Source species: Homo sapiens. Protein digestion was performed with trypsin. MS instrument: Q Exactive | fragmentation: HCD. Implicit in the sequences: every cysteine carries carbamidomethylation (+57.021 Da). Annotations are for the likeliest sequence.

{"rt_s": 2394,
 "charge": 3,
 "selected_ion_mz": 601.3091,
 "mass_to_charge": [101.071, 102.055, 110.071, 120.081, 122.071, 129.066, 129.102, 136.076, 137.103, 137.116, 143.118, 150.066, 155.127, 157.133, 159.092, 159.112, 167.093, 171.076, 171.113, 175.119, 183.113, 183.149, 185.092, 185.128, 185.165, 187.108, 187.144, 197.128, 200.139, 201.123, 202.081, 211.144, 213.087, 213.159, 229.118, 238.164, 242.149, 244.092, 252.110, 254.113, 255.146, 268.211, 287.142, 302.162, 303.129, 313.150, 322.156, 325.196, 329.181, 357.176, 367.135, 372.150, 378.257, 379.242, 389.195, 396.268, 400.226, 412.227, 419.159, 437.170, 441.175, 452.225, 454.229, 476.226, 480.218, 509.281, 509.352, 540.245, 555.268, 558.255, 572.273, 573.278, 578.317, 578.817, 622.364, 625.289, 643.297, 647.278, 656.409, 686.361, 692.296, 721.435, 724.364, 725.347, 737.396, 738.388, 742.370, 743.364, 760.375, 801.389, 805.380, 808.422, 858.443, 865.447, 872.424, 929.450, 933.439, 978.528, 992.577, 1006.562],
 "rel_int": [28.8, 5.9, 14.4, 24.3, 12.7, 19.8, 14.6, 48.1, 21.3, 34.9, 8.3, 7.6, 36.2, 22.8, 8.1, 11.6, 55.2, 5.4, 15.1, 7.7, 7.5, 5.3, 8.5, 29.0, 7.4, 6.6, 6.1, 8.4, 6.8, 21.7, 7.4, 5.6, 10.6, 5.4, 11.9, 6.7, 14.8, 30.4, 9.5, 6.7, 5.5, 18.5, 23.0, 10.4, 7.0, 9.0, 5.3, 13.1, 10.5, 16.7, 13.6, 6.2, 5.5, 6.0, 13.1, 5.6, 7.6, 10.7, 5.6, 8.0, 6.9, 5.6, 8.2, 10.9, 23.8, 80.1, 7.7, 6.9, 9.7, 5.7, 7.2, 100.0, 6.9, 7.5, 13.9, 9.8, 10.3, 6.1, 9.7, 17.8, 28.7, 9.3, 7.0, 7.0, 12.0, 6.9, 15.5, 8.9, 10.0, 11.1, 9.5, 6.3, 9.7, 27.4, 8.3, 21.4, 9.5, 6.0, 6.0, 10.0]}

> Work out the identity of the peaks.
137.116 y1-H2O, 155.127 y1, 157.133 a2, 185.128 b2, 238.164 y2-CH4SO, 242.149 internal LGA, 244.092 internal GAD, 255.146 y5-CH4SO^2, 287.142 y5^2, 302.162 y2, 303.129 internal STN, 325.196 y3-CH4SO, 357.176 internal LGAD, 389.195 y3, 412.227 y4-CH4SO, 419.159 internal PSSM[Oxidation], 476.226 y4, 509.281 y5-CH4SO, 555.268 y5-H2O, 573.278 y5, 622.364 y6-CH4SO, 643.297 b7-H2O, 686.361 y6, 737.396 y7-CH4SO, 742.370 b8-H2O, 760.375 b8, 801.389 y7, 808.422 y8-CH4SO, 865.447 y9-CH4SO, 872.424 y8, 929.450 y9, 978.528 y10-CH4SO

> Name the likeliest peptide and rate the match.
1. LASTNSSVLGADLPSSM[Oxidation]K[Label:13C(6)15N(2)] (0.99)

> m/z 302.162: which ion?
m/z: 302.162 | Ion: y2 | Description: the last 2 residues (MK), charge 1+

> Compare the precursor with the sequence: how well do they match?
The expected m/z is 601.3079, making the error +2.0 ppm.

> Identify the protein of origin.
Treacle protein (TCOF1, Q13428), residues 105 to 122.

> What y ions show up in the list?
y1, y2, y3, y4, y5, y6, y7, y8 and y9.